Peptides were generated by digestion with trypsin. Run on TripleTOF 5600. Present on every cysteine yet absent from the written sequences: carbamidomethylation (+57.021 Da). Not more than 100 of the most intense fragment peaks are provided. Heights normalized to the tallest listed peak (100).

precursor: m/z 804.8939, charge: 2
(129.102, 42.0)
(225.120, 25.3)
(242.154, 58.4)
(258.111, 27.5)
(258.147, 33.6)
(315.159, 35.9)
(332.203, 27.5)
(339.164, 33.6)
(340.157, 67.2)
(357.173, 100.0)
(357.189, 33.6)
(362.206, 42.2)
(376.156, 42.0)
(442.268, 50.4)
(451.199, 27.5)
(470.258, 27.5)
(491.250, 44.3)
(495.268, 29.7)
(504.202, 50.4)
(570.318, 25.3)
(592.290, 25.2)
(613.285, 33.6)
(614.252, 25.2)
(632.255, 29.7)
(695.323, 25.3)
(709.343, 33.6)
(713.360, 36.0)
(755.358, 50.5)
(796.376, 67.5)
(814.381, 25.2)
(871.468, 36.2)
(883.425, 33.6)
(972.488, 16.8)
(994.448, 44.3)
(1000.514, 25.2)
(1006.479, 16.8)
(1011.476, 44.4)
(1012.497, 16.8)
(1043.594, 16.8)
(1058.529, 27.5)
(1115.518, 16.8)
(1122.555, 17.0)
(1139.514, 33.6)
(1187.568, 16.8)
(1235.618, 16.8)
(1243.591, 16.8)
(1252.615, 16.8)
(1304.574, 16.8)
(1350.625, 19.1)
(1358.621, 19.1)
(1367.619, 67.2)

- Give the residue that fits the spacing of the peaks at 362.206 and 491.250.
  Observed difference: 129.044. Matching residue: glutamate (E). Residue mass: 129.043.

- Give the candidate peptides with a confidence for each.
  LQDLQQQYTESQK
Est. probability: 99%
Other candidates: none found

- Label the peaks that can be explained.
  b3	357.173
precursor-NH3 2+	796.376
y11	1367.619
b2	242.154
y6	755.358
a4	442.268
y8	1011.476
y4	491.250
y8-NH3	994.448
y3	362.206
y1-H2O	129.102
y2-NH3	258.147
b3-H2O	339.164
b6-NH3	709.343
y7	883.425
y9	1139.514
b4	470.258
b2-NH3	225.120
y5	592.290
y11-NH3	1350.625
y10	1252.615

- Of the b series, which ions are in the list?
  b2, b3 and b4.

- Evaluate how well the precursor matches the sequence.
  Expected m/z 804.8968; deviation -3.6 ppm.

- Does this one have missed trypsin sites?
  Zero missed sites.